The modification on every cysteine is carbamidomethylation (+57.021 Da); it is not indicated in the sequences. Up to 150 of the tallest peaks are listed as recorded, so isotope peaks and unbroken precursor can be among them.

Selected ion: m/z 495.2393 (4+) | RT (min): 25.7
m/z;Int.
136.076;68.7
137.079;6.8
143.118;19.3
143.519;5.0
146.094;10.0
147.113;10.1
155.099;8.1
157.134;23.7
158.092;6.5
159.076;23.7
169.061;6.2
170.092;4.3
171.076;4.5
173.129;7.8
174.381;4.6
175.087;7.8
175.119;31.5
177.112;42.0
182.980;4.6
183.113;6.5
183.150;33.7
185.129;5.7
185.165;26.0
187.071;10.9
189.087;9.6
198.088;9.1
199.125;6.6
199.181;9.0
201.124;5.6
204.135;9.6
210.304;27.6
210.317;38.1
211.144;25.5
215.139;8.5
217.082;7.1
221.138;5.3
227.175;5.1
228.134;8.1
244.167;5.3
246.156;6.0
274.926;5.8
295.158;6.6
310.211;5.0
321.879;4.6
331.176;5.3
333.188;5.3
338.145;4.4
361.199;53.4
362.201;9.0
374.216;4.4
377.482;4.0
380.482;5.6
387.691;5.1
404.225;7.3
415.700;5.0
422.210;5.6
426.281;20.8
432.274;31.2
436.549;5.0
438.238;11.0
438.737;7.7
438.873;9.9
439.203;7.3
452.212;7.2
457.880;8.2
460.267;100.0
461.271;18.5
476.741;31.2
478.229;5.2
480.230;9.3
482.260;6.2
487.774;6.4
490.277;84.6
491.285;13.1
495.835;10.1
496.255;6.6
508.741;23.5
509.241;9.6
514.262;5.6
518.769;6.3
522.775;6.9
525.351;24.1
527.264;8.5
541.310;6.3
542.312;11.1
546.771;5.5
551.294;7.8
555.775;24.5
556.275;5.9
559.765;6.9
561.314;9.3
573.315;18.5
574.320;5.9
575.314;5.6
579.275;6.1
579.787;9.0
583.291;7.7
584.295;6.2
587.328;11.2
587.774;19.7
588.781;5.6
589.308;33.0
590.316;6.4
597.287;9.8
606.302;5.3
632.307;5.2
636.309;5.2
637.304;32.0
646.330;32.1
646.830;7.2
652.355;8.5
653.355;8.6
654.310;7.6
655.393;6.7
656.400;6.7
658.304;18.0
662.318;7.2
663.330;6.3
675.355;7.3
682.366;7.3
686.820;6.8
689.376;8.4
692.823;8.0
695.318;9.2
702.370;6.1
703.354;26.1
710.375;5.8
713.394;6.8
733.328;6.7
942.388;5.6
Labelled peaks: 175.119 [y1+ +R], 246.156 [y2+ +A], 490.277 [y4+ +PF], 387.691 [y6++ +HM[+15.9949]], 480.230 [y8++ +GQ], 508.741 [y9++ +G], 587.774 [y11++ +GT], 695.318 [y14++ +GGT], 361.199 [b3+ +RFG], 460.267 [b4+ +V], 589.308 [b5+ +E], 295.158 [b5++], 646.330 [b6+ +G], 703.354 [b7+ +G], 158.092 [y1-NH3+], 573.315 [y5-CH4SO+], 710.375 [y6-CH4SO+], 476.741 [y9-CH4SO++], 555.775 [y11-CH4SO++], 422.210 [b9-H2O++], 662.318 [b14-H2O++], 432.274 [a4+], 561.314 [a5+], 675.355 [a7+], 362.201 [b3+ M+1], 461.271 [b4+ M+1], 491.285 [y4+ M+1], 509.241 [y9++ M+1], 556.275 [y11-CH4SO++ M+1], 574.320 [y5-CH4SO+ M+1], 590.316 [b5+ M+1]
Sequence: RFGVEGGTGTGGQHM[+15.9949]PFAR - near certain, 99%
Formula: C84H128N28O26S
Mass error: +0.3 ppm
Bonds covered: 12 of 18
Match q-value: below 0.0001
Observed mass: 1976.928 Da
Order not fixed by the main ion series: R1-G3, G9-T10, G12-Q13, H14-M15, P16-F17

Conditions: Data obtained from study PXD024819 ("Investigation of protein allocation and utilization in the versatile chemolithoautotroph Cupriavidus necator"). Species of origin: Cupriavidus necator H16. Recorded for this sample: strain: H16 (DSM 428); genome: GCA_000009285.2; material: whole cells; setting: chemostat steady state; medium: minimal medium, ammonium limitation (fructose carbon source); dilution rate: 0.25 per hour. Proteins were digested with trypsin. Acquisition: HCD on Q Exactive HF.